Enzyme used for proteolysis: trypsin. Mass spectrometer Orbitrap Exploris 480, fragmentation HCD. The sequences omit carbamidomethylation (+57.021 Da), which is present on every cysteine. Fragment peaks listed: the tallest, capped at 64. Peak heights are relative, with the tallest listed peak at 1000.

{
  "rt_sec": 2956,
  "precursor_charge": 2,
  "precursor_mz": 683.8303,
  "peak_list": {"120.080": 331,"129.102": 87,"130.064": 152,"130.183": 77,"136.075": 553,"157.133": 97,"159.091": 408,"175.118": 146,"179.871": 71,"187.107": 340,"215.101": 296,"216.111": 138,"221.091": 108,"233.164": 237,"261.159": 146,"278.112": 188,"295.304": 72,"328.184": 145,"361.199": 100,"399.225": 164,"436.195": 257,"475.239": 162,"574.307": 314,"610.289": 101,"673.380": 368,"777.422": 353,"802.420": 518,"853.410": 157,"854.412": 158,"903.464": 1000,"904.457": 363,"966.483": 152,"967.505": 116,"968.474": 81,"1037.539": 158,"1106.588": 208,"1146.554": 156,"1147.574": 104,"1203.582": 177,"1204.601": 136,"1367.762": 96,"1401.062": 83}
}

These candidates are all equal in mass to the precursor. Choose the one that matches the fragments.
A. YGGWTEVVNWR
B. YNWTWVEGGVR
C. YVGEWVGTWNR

Answer: A

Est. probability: 99%
Assignments:
mz,ion
136.08,immonium Y
159.09,immonium W
175.12,y1
221.09,b2
278.11,b3
328.18,int EVV
361.20,y2
475.24,y3
574.31,y4
673.38,y5
802.42,y6
903.46,y7
1146.55,y9
1203.58,y10